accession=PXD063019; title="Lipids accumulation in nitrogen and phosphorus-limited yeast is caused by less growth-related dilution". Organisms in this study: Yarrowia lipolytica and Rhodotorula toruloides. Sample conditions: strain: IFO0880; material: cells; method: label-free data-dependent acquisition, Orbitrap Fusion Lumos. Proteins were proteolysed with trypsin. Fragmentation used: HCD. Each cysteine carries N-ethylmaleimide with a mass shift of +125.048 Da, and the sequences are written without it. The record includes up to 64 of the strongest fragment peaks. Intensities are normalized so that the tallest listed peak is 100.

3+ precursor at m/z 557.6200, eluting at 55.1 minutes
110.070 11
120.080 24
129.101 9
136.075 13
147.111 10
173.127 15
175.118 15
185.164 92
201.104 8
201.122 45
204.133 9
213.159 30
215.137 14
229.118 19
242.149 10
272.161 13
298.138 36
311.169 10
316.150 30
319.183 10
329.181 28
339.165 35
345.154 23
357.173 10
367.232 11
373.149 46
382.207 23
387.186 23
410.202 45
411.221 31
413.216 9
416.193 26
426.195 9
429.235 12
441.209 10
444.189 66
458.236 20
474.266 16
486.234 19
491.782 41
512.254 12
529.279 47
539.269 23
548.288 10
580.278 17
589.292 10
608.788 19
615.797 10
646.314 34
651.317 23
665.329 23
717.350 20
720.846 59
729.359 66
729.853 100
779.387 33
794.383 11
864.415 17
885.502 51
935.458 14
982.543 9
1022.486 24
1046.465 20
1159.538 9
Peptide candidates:
* LVEIGHSAFAGN(deam)ALDR (confident, 99%)
Modifications: deamidation on N12
Molecular formula: C73H115N21O24
Calculated monoisotopic mass: 1669.8424 Da
Precursor error: -2.5 ppm
Matched intensity: 36%
Bond coverage: 13 of 15
Order taken from the database: A13-D15
Labelled peaks:
* 175.118 = y1 +R
* 474.266 = y4 +ALD
* 589.292 = y5 +N(deam)
* 646.314 = y6 +G
* 717.350 = y7 +A
* 864.415 = y8 +F
* 935.458 = y9 +A
* 1022.486 = y10 +S
* 1159.538 = y11 +H
* 580.278 = y11(2+)
* 608.788 = y12(2+) +G
* 665.329 = y13(2+) +I
* 729.853 = y14(2+) +E
* 779.387 = y15(2+) +V
* 213.159 = b2 +LV
* 720.846 = y14-18(2+)
* 185.164 = a2
* 357.173 = GN(deam)AL internal
* 110.070 = imm. H
* 120.080 = imm. F